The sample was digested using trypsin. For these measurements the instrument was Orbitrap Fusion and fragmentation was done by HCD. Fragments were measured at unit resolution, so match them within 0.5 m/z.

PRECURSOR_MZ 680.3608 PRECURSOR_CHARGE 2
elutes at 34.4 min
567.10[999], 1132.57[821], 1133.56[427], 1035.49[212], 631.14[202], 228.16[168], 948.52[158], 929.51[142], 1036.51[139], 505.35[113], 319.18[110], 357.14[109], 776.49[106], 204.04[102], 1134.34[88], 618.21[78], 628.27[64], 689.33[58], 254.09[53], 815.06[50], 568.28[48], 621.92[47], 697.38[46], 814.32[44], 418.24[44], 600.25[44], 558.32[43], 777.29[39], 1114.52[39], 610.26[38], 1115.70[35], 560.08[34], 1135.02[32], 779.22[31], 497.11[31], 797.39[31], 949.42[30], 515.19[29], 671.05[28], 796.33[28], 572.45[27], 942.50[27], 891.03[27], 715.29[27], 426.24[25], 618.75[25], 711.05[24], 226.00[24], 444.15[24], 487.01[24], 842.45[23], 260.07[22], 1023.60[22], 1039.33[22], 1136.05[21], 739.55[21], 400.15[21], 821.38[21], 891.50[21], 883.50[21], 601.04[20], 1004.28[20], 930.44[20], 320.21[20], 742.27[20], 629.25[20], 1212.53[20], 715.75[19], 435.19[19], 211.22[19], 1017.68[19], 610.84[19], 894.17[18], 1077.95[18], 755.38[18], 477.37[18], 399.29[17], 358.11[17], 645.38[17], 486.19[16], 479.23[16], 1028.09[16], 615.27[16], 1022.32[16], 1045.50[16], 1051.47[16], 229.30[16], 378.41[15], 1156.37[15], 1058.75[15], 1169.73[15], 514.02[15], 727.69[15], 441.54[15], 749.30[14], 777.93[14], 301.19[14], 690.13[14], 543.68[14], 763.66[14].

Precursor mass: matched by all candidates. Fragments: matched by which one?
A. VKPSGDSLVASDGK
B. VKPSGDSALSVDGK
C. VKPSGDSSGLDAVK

B, peptide VKPSGDSALSVDGK.

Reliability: very strong
Identified fragments:
y2: 204.04
b2: 228.16
y3: 319.18
y4-H2O: 400.15
y4: 418.24
y5: 505.35
y12^2: 567.10
y6-H2O: 600.25
y6: 618.21
y13^2: 631.14
y7: 689.33
y8: 776.49
y8+i: 777.29
y9: 891.50
b10: 942.50
y10: 948.52
y10+i: 949.42
b11-H2O: 1023.60
y11: 1035.49
y11+i: 1036.51
y12-H2O: 1114.52
y12: 1132.57
y12+i: 1133.56